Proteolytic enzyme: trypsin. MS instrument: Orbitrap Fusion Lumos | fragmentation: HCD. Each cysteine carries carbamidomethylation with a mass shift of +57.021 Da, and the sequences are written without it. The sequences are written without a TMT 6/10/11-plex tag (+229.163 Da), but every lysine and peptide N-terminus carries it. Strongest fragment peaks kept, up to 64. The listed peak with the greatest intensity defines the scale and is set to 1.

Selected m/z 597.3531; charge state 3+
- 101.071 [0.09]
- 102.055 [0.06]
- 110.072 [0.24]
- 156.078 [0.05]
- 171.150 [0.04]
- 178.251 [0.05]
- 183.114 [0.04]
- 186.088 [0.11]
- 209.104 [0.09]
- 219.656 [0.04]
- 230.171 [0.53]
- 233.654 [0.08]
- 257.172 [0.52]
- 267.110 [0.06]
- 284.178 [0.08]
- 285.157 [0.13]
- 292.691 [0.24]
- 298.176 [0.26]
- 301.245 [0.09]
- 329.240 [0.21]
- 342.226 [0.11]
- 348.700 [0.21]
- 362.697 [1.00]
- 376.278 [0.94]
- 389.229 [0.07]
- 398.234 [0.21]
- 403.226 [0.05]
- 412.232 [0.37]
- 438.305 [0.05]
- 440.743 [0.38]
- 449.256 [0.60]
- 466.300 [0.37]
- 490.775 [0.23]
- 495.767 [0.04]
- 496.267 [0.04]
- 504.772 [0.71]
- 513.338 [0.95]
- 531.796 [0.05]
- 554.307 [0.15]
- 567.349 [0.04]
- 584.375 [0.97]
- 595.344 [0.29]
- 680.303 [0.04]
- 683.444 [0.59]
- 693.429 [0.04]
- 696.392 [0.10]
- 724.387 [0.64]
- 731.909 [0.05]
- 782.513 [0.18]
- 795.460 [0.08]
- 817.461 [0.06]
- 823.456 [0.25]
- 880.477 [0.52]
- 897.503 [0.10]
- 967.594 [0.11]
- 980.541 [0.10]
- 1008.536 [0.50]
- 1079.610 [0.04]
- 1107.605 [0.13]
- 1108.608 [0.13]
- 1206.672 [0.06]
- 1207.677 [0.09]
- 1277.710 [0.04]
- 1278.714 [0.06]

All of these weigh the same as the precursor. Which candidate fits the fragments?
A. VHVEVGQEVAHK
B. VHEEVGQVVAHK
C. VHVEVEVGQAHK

VHEEVGQVVAHK, option B.

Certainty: 99%
Labelled peaks: 101.071: imm(Q); 102.055: imm(E); 110.072: imm(H); 186.088: internal GQ; 209.104: internal AH; 230.171: intact tag; 233.654: b2^2+; 257.172: y2^2+; 267.110: internal HE; 284.178: y3-17^2+; 285.157: internal VGQ; 292.691: y3^2+; 298.176: b3^2+; 301.245: a1; 329.240: b1; 342.226: y4^2+; 362.697: b4^2+; 376.278: y1; 403.226: b5-18^2+; 412.232: b5^2+; 438.305: a2; 440.743: b6^2+; 466.300: b2; 495.767: b7-18^2+; 496.267: b7-18^2+ iso1; 504.772: b7^2+; 513.338: y2; 554.307: b8^2+; 567.349: a3; 584.375: y3; 595.344: b3; 683.444: y4; 696.392: a4; 724.387: b4; 782.513: y5; 795.460: a5; 823.456: b5; 880.477: b6; 967.594: y7; 980.541: a7; 1008.536: b7; 1079.610: a8; 1107.605: b8; 1108.608: b8 iso1; 1206.672: b9; 1207.677: b9 iso1; 1277.710: b10; 1278.714: b10 iso1